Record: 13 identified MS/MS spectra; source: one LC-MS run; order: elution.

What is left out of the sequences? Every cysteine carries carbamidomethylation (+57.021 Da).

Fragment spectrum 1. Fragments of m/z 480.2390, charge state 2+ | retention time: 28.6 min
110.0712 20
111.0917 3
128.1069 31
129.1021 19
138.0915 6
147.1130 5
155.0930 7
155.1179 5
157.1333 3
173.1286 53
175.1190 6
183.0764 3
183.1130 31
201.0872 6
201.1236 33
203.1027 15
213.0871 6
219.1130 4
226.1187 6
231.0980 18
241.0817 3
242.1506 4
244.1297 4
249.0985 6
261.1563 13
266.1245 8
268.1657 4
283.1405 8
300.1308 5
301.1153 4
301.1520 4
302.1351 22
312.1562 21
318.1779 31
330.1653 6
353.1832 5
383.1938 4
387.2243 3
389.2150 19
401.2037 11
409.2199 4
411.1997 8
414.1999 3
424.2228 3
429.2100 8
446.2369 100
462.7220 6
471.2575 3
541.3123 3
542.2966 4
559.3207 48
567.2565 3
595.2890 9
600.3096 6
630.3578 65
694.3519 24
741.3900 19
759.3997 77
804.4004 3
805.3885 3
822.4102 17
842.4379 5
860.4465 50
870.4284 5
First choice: HQVGESFR
Reliability: fairly confident, 90%
Modified residues: none
Theoretical neutral mass: 958.4621 Da
Share of listed intensity explained: 11%
Organism: Mycobacterium tuberculosis
Neutral mass: 958.463 Da
Order not shown by the fragments: G4-E5, S6-F7
Peak annotations:
- 110.0712: immonium H
- 175.1190: y1
- 249.0985: b2-NH3
- 266.1245: b2
- 409.2199: y3
- 595.2890: y5
- 694.3519: y6
- 804.4004: y7-H2O
- 805.3885: y7-NH3
- 822.4102: y7
Probably co-isolated: VTEAIGAGNK, charge 2, m/z 480.26; its peaks: y1 147.1130, b2 201.1236, y2 261.1563, y3 318.1779, b3 330.1653, y4 389.2150, b4 401.2037, y5 446.2369, y6 559.3207, y7 630.3578, y8 759.3997, y9 860.4465

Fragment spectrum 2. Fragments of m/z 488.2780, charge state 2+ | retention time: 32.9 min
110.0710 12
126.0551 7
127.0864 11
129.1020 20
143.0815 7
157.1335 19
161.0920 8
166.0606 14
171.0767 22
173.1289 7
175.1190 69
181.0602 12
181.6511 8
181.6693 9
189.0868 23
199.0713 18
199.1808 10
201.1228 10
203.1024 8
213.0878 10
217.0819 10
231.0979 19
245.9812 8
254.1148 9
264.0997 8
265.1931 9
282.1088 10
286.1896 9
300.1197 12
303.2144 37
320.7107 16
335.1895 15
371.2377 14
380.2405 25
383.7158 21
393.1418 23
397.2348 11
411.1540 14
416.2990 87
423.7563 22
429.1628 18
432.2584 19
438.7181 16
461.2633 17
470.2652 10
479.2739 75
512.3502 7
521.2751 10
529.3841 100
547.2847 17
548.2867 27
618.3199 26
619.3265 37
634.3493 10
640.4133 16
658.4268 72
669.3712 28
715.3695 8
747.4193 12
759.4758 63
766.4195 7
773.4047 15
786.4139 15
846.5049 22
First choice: ESTEILKR
Reliability: confident, 99%
Modified residues: none
Theoretical neutral mass: 974.5397 Da
Share of listed intensity explained: 57%
Neutral mass: 974.541 Da
Order not shown by the fragments: none
Peak annotations:
- 175.1190: y1
- 189.0868: a2
- 199.0713: b2-H2O
- 203.1024: int TE-CO
- 213.0878: int TE-H2O
- 217.0819: b2
- 231.0979: int TE
- 265.1931: y4++
- 286.1896: y2-NH3
- 300.1197: b3-H2O
- 303.2144: y2
- 320.7107: y5-H2O++
- 371.2377: y6-H2O++
- 380.2405: y6++
- 416.2990: y3
- 423.7563: y7++
- 429.1628: b4-H2O
- 479.2739: p-H2O++
- 529.3841: y4
- 640.4133: y5-H2O
- 658.4268: y5
- 759.4758: y6
- 846.5049: y7

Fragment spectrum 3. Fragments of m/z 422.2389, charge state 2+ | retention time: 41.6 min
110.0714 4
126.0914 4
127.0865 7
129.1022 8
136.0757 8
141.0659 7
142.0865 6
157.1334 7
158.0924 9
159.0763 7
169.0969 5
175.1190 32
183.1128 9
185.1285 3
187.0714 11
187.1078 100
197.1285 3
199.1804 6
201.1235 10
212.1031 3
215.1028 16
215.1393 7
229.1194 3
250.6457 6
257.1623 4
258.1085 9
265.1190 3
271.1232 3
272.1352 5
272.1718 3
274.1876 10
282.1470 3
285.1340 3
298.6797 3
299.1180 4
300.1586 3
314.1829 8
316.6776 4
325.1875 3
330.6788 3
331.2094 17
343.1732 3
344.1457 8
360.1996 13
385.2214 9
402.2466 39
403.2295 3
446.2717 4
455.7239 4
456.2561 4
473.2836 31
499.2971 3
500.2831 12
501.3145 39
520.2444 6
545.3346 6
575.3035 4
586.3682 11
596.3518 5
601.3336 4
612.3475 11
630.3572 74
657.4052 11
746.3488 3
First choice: ADALLANR
Reliability: fairly confident, 85%
Other possibilities: ADAILANR [doubtful, 10%]
These differ only by I and L, which have the same mass.
Modified residues: none
Theoretical neutral mass: 842.4610 Da
Share of listed intensity explained: 21%
Neutral mass: 842.463 Da
Order not shown by the fragments: A1-D2, A6-N7
Peak annotations for the first candidate:
- 158.0924: y1-NH3
- 159.0763: a2
- 175.1190: y1
- 187.0714: b2
- 258.1085: b3
- 272.1352: y2-NH3
- 343.1732: y3-NH3
- 360.1996: y3
- 456.2561: y4-NH3
- 473.2836: y4
- 586.3682: y5
- 657.4052: y6

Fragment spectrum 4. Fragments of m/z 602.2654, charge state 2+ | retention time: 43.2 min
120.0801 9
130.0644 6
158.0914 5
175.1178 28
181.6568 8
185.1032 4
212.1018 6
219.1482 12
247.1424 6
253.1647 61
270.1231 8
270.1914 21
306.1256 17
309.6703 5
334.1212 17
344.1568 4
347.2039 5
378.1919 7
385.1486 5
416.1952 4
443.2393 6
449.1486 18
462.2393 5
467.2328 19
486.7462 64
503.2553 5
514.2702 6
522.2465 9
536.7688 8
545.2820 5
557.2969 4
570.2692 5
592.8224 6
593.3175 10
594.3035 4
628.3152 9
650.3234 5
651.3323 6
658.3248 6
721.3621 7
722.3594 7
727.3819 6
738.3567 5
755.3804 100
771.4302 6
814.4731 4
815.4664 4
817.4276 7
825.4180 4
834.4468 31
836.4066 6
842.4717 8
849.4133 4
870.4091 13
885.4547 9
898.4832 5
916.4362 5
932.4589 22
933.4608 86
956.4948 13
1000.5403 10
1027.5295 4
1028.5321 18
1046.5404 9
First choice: M(ox)WDPGSGPAGGR
Reliability: fairly confident, 90%
Modified residues: oxidation on M1
Theoretical neutral mass: 1202.5139 Da
Share of listed intensity explained: 28%
Organism: Mycobacterium tuberculosis
Neutral mass: 1202.516 Da
Order not shown by the fragments: M1-W2, G5-S6, G7-G11
Peak annotations:
- 158.0914: y1-NH3
- 175.1178: y1
- 270.1231: b2-CH4SO
- 306.1256: a2
- 334.1212: b2
- 378.1919: y9++
- 385.1486: b3-CH4SO
- 449.1486: b3
- 514.2702: y6
- 658.3248: y8
- 738.3567: y9-NH3
- 755.3804: y9
- 870.4091: y10
Probably co-isolated: LRPNAFAAGER, charge 2, m/z 601.32; its peaks: b2 270.1914, y5 503.2553, y6 650.3234, y7 721.3621, b9 898.4832, y9 932.4589, b10 1027.5295

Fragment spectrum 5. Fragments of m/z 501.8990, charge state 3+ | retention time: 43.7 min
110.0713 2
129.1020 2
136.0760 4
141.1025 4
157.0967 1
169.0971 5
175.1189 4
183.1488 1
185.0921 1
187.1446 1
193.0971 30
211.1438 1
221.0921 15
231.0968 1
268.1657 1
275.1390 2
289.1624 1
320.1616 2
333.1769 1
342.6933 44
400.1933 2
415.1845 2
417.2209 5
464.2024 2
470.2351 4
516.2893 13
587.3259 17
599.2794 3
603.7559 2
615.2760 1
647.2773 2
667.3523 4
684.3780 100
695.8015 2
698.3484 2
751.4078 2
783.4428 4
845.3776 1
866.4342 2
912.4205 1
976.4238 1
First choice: LPSTEMM(ox)VEHGEK
Reliability: fairly confident, 85%
Other possibilities: LPSTEM(ox)MVEHGEK [doubtful, 5%]
Positional isomers that this scan does not fully resolve.
Modified residues: oxidation on M7
Theoretical neutral mass: 1502.6745 Da
Share of listed intensity explained: 10%
Organism: Mycobacterium tuberculosis
Neutral mass: 1502.675 Da
Order not shown by the fragments: T4-E5, G11-K13
Peak annotations for the first candidate:
- 110.0713: immonium H
- 129.1020: y1-H2O
- 183.1488: a2
- 211.1438: b2
- 333.1769: y3
- 464.2024: y12+++
- 470.2351: y4
- 599.2794: y5
- 603.7559: y10++
- 615.2760: y11-CH4SO++
- 647.2773: y11++
- 695.8015: y12++
- 698.3484: y6
- 845.3776: y7
- 912.4205: y8-CH4SO
- 976.4238: y8
Probably co-isolated: GYVPAVQNR, charge 2, m/z 502.27; its peaks: y1 175.1189, b2 221.0921, y2 289.1624, b3 320.1616, y3 417.2209, y4 516.2893, y5 587.3259, y6 684.3780, y7 783.4428

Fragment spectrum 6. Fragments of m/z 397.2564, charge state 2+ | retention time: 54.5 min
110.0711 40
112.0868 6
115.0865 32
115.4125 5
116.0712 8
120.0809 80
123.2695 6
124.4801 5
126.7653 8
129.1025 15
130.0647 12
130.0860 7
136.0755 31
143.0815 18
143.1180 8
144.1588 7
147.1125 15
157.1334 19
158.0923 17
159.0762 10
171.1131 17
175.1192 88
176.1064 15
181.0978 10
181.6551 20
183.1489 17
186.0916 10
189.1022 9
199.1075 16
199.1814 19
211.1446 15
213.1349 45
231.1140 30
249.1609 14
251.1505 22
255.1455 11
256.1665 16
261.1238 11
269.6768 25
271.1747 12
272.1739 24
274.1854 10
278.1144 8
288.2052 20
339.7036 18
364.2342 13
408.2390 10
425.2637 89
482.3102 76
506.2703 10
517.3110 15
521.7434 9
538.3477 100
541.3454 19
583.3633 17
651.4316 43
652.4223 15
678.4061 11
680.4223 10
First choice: AALLHLR
Reliability: fairly confident, 95%
Modified residues: none
Theoretical neutral mass: 792.4970 Da
Share of listed intensity explained: 41%
Organism: Mycobacterium tuberculosis
Neutral mass: 792.498 Da
Order not shown by the fragments: none
Peak annotations:
- 110.0711: immonium H
- 112.0868: immonium R-NH3
- 115.0865: a2
- 143.0815: b2
- 158.0923: y1-NH3
- 175.1192: y1
- 256.1665: b3
- 269.6768: y4++
- 271.1747: y2-NH3
- 288.2052: y2
- 364.2342: int LLH
- 408.2390: y3-NH3
- 425.2637: y3
- 538.3477: y4
- 651.4316: y5

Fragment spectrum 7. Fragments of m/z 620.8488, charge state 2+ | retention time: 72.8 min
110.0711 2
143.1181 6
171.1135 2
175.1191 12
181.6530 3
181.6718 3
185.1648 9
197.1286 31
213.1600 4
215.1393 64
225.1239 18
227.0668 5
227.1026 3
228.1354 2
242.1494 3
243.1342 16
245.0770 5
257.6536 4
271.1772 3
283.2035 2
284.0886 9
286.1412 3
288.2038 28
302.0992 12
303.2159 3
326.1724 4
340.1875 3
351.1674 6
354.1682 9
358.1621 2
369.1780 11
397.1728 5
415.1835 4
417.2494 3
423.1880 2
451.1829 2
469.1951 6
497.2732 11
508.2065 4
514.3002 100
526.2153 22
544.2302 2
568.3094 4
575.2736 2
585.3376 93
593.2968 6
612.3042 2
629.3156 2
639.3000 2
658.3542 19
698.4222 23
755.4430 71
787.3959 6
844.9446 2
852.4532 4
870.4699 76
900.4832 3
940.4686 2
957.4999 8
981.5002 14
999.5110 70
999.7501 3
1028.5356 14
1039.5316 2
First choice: VLAGLEPIESGR
Reliability: fairly confident, 90%
Modified residues: none
Theoretical neutral mass: 1239.6823 Da
Share of listed intensity explained: 9%
Organism: Mycobacterium tuberculosis
Neutral mass: 1239.683 Da
Order not shown by the fragments: V1-L2, P7-G11
Peak annotations:
- 175.1191: y1
- 185.1648: a2
- 213.1600: b2
- 658.3542: y6
- 787.3959: y7
- 900.4832: y8
- 940.4686: y9-NH3
- 957.4999: y9
- 1028.5356: y10

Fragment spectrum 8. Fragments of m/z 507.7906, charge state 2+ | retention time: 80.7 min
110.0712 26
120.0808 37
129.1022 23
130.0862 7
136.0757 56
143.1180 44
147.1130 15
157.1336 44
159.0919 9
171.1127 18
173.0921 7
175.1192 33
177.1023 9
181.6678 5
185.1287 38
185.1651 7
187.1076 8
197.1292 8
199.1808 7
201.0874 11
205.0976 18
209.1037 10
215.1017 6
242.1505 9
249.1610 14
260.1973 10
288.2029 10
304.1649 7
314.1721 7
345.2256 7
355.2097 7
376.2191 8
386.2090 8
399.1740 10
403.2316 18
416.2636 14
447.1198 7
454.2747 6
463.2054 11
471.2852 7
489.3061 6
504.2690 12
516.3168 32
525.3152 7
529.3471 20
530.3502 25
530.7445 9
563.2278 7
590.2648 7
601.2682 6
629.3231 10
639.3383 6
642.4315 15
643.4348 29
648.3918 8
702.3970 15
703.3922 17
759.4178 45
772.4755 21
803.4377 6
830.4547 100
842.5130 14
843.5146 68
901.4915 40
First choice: LAAGWLVER
Reliability: confident, 99%
Modified residues: none
Theoretical neutral mass: 1013.5658 Da
Share of listed intensity explained: 34%
Organism: Mycobacterium tuberculosis
Neutral mass: 1013.567 Da
Order not shown by the fragments: none
Peak annotations:
- 157.1336: a2
- 159.0919: immonium W
- 175.1192: y1
- 185.1287: b2
- 304.1649: y2
- 386.2090: y3-NH3
- 403.2316: y3
- 516.3168: y4
- 702.3970: y5
- 759.4178: y6
- 830.4547: y7
- 901.4915: y8
Probably co-isolated: AVAELLAVAR, charge 2, m/z 506.81; its peaks: b2 171.1127, b3 242.1505, y3 345.2256, y4 416.2636, y5 529.3471, y6 642.4315, y8 842.5130

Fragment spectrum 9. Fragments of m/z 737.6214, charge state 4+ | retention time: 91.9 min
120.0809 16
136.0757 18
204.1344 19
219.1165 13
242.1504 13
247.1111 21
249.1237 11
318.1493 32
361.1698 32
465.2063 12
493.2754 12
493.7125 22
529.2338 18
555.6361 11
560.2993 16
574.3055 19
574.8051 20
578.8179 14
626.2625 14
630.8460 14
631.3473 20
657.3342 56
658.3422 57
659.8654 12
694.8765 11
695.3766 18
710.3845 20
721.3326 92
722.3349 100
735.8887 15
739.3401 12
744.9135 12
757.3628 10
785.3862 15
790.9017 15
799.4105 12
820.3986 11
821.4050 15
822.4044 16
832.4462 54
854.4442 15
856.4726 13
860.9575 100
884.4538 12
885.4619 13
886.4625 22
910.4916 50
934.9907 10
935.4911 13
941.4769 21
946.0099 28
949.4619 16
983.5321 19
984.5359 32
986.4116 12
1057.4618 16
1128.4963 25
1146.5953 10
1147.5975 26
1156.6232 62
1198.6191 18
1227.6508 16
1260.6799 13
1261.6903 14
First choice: THGSSSSIGDGAAVGPFTYLRPGTALGADGK
Reliability: fairly confident, 90%
Modified residues: none
Theoretical neutral mass: 2946.4472 Da
Share of listed intensity explained: 37%
Organism: Mycobacterium tuberculosis
Neutral mass: 2946.456 Da
Order not shown by the fragments: H2-D10, P16-F17, Y19-R21, P22-T24, L26-D29, G30-K31
Peak annotations:
- 120.0809: immonium F
- 136.0757: immonium Y
- 204.1344: y2
- 242.1504: int AAV
- 465.2063: b10++
- 493.7125: b11++
- 529.2338: b12++
- 560.2993: y6
- 574.3055: y17+++
- 626.2625: b7-H2O
- 631.3473: y7
- 659.8654: y13++
- 710.3845: y14++
- 739.3401: b8-H2O
- 832.4462: y16++
- 860.9575: y17++
- 886.4625: y10
- 910.4916: y18++
- 946.0099: y19++
- 949.4619: y30+++
- 986.4116: b11
- 1057.4618: b12
- 1128.4963: b13
Probably co-isolated: FSRPGLPVEYLQVPSASM(ox)GR, charge 3, m/z 736.38; its peaks: y7 721.3326, y8 820.3986, b9 983.5321, b10 1146.5953

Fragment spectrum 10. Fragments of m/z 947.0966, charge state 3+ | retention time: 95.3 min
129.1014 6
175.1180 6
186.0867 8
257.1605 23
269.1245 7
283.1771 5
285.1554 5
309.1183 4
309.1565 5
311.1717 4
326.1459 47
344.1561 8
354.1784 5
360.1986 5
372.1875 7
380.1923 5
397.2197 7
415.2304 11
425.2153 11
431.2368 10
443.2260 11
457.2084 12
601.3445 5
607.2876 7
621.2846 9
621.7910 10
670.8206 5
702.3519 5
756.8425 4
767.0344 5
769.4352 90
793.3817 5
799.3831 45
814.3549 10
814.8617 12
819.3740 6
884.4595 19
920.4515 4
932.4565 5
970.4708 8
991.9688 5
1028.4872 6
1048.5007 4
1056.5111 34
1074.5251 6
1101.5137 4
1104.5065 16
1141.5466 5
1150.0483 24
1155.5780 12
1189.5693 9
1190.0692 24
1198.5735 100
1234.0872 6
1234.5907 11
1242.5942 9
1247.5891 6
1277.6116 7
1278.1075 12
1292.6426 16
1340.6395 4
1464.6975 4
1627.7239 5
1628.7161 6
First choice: ESEPDWLVWTHGCPAGESVAQVNDR
Reliability: fairly confident, 90%
Modified residues: only the fixed ones
Theoretical neutral mass: 2838.2668 Da
Share of listed intensity explained: 13%
Organism: Mycobacterium tuberculosis
Neutral mass: 2838.268 Da
Order not shown by the fragments: E1-E3, P4-D5, V8-C13, P14-A15, G16-V19, A20-D24
Peak annotations:
- 175.1180: y1
- 702.3519: y6
- 991.9688: y18++
- 1048.5007: y19++
- 1056.5111: y10-H2O
- 1074.5251: y10
- 1141.5466: y20++
- 1190.0692: y21-H2O++
- 1242.5942: y12
- 1247.5891: y22++
Probably co-isolated: AGGVSAPPFDTFNLGDHVGDDPAAVAANR, charge 3, m/z 946.79; its peaks: b3 186.0867, b4 285.1554, y3 360.1986, b5 372.1875, y4 431.2368, b6 443.2260, y6 601.3445, y8 769.4352, y9 884.4595, y12 1155.5780, y13 1292.6426

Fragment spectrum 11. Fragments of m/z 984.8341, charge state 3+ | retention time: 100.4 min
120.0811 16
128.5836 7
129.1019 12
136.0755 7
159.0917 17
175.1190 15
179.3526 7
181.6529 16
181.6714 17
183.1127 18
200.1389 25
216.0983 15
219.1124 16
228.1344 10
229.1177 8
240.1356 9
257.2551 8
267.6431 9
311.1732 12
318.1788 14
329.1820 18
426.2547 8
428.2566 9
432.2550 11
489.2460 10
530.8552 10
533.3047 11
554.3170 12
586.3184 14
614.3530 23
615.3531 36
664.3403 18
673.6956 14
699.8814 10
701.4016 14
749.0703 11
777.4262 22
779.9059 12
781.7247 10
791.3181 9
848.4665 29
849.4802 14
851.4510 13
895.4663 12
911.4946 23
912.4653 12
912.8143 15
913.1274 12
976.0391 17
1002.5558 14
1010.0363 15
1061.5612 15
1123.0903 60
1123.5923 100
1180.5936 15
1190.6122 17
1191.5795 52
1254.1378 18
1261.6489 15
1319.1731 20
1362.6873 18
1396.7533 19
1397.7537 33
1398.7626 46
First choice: TDQKLPDIYIAM(ox)GQTAENVAIMTGISR
Reliability: fairly confident, 90%
Modified residues: oxidation on M12
Theoretical neutral mass: 2951.4732 Da
Share of listed intensity explained: 19%
Organism: Mycobacterium tuberculosis
Neutral mass: 2951.480 Da
Order not shown by the fragments: T1-L5, P6-I8, Y9-Q14, N18-V19, G24-S26
Peak annotations:
- 136.0755: immonium Y
- 175.1190: y1
- 432.2550: y4
- 533.3047: y5
- 586.3184: b5
- 664.3403: y6
- 777.4262: y7
- 848.4665: y8
- 911.4946: b8
- 1061.5612: y10
- 1190.6122: y11
- 1261.6489: y12
- 1362.6873: y13

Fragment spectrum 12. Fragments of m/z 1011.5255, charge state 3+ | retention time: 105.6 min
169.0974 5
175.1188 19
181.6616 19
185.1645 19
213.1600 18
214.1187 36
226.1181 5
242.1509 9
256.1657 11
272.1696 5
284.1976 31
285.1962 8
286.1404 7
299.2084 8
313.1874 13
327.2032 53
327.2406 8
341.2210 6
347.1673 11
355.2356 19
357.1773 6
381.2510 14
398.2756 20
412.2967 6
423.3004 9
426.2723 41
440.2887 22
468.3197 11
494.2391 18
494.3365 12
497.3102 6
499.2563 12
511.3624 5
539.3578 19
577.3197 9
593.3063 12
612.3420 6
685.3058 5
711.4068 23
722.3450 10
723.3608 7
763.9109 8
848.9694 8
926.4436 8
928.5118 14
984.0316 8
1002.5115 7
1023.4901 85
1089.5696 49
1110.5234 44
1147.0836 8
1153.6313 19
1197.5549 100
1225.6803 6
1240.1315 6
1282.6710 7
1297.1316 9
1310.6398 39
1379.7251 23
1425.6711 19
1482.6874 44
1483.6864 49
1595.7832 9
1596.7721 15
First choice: VNLLNWDPNGAAAGLFPEPQPSKDVVQR
Reliability: confident, 99%
Modified residues: none
Theoretical neutral mass: 3031.5516 Da
Share of listed intensity explained: 29%
Organism: Mycobacterium tuberculosis
Neutral mass: 3031.555 Da
Order not shown by the fragments: V1-N2, P8-N9, G10-A13, G14-L15, P19-Q20, P21-Q27
Peak annotations:
- 175.1188: y1
- 214.1187: b2
- 242.1509: int AGL
- 299.2084: a3
- 313.1874: int PSK
- 327.2032: b3
- 341.2210: int NLL
- 440.2887: b4
- 577.3197: y10++
- 763.9109: y13++
- 848.9694: y15++
- 928.5118: y8
- 984.0316: y19++
- 1089.5696: y21++
- 1147.0836: y22++
- 1153.6313: y10
- 1240.1315: y23++
- 1282.6710: y11
- 1297.1316: y24++
- 1379.7251: y12
Probably co-isolated: LVAAALGDISSPGFEVFGDR, charge 2, m/z 1011.02; its peaks: b2 213.1600, b3 284.1976, y3 347.1673, b4 355.2356, b5 426.2723, y4 494.2391, b6 539.3578, y5 593.3063, b8 711.4068, y6 722.3450, y8 926.4436, y9 1023.4901, y10 1110.5234, y11 1197.5549, y12 1310.6398, y13 1425.6711, y14 1482.6874

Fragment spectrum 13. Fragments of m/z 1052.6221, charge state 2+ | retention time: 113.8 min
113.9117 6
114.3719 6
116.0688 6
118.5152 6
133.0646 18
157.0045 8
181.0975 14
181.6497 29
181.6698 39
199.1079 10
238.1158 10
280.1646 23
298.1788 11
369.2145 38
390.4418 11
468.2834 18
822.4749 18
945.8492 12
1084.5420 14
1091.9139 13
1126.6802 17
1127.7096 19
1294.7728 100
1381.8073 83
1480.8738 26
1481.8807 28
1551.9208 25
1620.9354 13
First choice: ALAPTVAVSPAPISEVLVTLR
Reliability: fairly confident, 90%
Modified residues: none
Theoretical neutral mass: 2103.2303 Da
Share of listed intensity explained: 63%
Organism: Mycobacterium tuberculosis
Neutral mass: 2103.230 Da
Order not shown by the fragments: A1-V6, P10-A11, P12-R21
Peak annotations:
- 181.0975: int PT-H2O
- 199.1079: int PT
- 280.1646: int PTV-H2O
- 298.1788: int PTV
- 369.2145: int APTV
- 468.2834: int PTVAV
- 1126.6802: y10
- 1294.7728: y12
- 1381.8073: y13
- 1480.8738: y14
- 1481.8807: y14 isotope
- 1551.9208: y15

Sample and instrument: Derived from Mycobacterium tuberculosis H37Rv. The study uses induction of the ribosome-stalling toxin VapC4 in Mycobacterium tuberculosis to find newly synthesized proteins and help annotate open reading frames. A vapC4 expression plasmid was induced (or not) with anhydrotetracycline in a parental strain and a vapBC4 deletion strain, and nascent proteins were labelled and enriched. Digestion enzyme: trypsin. The instrument was Orbitrap Eclipse.